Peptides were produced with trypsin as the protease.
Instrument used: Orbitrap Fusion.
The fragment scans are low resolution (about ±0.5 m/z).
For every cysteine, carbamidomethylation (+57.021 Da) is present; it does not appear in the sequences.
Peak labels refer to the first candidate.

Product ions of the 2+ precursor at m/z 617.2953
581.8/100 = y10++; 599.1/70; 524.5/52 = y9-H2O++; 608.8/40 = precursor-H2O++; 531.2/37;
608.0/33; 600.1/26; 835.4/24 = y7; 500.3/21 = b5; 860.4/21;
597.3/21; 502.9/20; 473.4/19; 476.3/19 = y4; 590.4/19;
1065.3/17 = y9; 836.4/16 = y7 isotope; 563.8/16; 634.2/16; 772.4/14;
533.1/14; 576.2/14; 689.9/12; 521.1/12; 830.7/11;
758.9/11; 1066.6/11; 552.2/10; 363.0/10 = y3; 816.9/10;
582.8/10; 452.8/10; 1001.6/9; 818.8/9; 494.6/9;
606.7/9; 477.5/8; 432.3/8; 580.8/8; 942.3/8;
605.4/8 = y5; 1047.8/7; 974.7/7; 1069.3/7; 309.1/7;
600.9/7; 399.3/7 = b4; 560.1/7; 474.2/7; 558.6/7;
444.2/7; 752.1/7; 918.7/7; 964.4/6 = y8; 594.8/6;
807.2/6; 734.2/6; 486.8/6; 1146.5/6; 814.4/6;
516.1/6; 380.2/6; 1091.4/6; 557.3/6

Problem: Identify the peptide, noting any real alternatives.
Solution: APTETEELSEK
Assignment confidence: very high